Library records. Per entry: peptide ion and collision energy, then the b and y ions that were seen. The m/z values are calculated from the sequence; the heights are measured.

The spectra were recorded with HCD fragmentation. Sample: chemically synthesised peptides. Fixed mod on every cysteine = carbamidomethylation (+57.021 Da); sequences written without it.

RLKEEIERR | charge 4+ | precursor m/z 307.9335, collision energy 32
175.1190	100 y1
270.1924	80 b2
416.2196	64 y6^2
351.6983	59 y5^2
287.1770	56 y4^2
166.1137	55 y2^2
398.2874	25 b3
352.2050	17 b8^3
230.6350	14 y3^2
331.2201	10 y2
460.2627	8 y3
264.1686	8 b4^2
480.2671	6 y7^2
573.3467	5 y4
527.3300	2 b4

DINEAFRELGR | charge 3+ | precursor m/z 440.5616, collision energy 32
546.2833	100 y9^2
489.2618	16 y8^2
175.1190	14 y1
424.7405	13 y7^2
602.8253	12 y10^2
389.2219	6 y6^2
345.2245	4 y3
229.1183	4 b2
232.1404	4 y2
474.2671	2 y4

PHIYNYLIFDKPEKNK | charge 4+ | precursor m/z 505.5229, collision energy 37
235.1190	100 b2
615.3461	86 y5
625.3093	65 b5
503.2718	61 y8^2
788.3726	47 b6
147.1128	46 y1
559.8138	34 y9^2
348.2030	29 b3
858.4680	29 y7
261.1557	26 y2
372.2242	25 y6^2
616.3559	25 y10^2
1005.5364	18 y8
313.1583	13 b5^2
511.2664	12 b4
131.0815	9 y2^2
389.2507	9 y3

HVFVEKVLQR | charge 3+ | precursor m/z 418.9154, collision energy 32
416.2616	100 y3
515.3300	82 y4
237.1346	48 b2
175.1190	35 y1
384.2030	33 b3
483.2714	28 b4
643.4250	27 y5
303.1775	25 y2
612.3140	23 b5
772.4676	19 y6
509.8058	12 y8^2
740.4090	8 b6
322.2161	7 y5^2
871.5359	6 y7
559.3400	6 y9^2
420.2423	6 b7^2
436.2716	3 y7^2
1018.6044	2 y8
386.7374	2 y6^2
258.1686	2 y4^2
208.6344	1 y3^2